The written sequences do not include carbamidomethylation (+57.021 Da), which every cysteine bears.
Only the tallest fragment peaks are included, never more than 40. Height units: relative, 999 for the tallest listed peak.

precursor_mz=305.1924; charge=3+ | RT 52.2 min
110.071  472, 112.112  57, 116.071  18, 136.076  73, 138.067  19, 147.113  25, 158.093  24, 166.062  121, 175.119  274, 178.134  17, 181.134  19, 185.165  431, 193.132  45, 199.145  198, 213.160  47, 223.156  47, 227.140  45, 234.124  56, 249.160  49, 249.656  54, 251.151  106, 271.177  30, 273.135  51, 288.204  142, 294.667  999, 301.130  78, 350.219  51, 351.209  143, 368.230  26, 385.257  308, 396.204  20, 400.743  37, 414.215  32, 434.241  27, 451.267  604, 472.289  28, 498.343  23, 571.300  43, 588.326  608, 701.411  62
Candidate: LVIHYIR
Conf.: 0.99
Formula: C44H72N12O9
Error: +0.9 ppm
Explained intensity: 80%
Bonds covered: 6 of 6
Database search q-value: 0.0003
Precursor neutral mass: 912.555 Da
Residues the ladder does not order: none
Matched peaks:
  110.071 H immonium
  136.076 Y immonium
  158.093 y1-NH3
  175.119 y1
  185.165 a2
  213.160 b2
  223.156 int(IH-CO)
  251.151 int(IH)
  271.177 y2-NH3
  273.135 int(HY-CO)
  288.204 y2
  294.667 y4^2
  301.130 int(HY)
  350.219 int(VIH)
  351.209 y5^2
  400.743 y6^2
  414.215 int(IHY)
  434.241 y3-NH3
  451.267 y3
  571.300 y4-NH3
  588.326 y4
  701.411 y5

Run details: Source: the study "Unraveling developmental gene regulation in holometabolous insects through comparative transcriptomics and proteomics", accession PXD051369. The sample was sourced from Bombyx mori. The sample: material: whole animal; time: pupa, day 3 post-pupation; stage: pupa. The protein sample was treated with trypsin for digestion. Spectra were acquired by HCD fragmentation; the instrument was Orbitrap Exploris 480.